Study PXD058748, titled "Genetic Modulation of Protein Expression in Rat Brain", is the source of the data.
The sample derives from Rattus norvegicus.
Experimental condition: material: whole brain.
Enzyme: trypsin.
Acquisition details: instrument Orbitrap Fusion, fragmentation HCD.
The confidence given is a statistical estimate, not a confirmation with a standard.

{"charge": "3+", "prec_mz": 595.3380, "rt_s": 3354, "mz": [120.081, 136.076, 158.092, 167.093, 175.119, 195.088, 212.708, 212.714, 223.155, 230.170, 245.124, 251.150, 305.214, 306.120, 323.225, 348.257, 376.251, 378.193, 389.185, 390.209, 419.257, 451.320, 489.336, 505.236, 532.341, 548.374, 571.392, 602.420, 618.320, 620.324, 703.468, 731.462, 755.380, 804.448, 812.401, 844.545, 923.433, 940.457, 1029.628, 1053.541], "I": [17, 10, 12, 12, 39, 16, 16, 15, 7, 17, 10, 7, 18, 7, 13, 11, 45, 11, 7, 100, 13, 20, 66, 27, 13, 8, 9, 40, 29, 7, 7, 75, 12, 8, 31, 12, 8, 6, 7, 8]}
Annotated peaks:
* 158.092 = y1-NH3
* 167.093 = internal GH-CO
* 175.119 = y1
* 195.088 = internal GH
* 223.155 = internal HL-CO
* 245.124 = y2-NH3
* 251.150 = internal HL
* 305.214 = cleaved tag
* 348.257 = a1
* 376.251 = b1
* 378.193 = y7++
* 390.209 = y4
* 489.336 = b2
* 505.236 = y5
* 602.420 = b3
* 618.320 = y6
* 703.468 = a4
* 731.462 = b4
* 755.380 = y7
* 812.401 = y8
* 844.545 = b5
* 923.433 = y9-NH3
* 940.457 = y9
* 1029.628 = b7
* 1053.541 = y10
Proposed sequence: (+304.21)-ALLELQGHLDGASR
Certainty: 99%
Mods: a TMTpro tag on the N-terminus
Calculated monoisotopic mass: 1782.9913 Da
Mass error: +0.5 ppm
Bond coverage: 11 of 13
Protein match: Rab11 family-interacting protein 5 (Rab11fip5, A0A0G2K1W1)